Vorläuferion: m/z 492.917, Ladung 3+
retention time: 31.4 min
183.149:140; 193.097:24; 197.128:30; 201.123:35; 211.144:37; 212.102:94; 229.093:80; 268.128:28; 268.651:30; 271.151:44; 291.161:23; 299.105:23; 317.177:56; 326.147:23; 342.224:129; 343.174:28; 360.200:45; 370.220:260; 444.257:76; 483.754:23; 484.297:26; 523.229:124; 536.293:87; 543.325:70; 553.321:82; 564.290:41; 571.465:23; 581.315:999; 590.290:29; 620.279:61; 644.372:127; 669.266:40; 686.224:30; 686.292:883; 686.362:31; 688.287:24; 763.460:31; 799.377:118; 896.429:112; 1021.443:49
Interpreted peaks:
360.200 y3 +QGR
523.229 y4 +M(+31.99)
686.292 y5 +Y
799.377 y6 +I
896.429 y7 +P
271.151 b2 +RN
370.220 b3 +V
581.315 b5 +PN
291.161 b5²⁺
343.174 y3-NH3
669.266 y5-NH3
564.290 b5-NH3
342.224 a3
553.321 a5
183.149 internal PI-CO
197.128 internal VP
211.144 internal PI
212.102 internal PN
Proposed peptide: RNVPNPIYM(+31.99)QGR
Posterior probability: 90%
Close rivals: n/a
Molecular formula: C62H101N21O19S | Source protein: Bacteriochlorophyll a protein (fmoA, Q46393) | Residues: 132-143 | Protein's organism: Chlorobaculum tepidum | Residues whose order the peaks leave open: R1-N2, P4-N5, Q10-R12

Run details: Biological source: Chlorobaculum tepidum TLS. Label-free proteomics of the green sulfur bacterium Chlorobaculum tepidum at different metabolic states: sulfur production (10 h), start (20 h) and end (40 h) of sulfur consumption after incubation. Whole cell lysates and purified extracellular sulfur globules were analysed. Enzyme used for proteolysis: trypsin. Note that fragmentation was by HCD.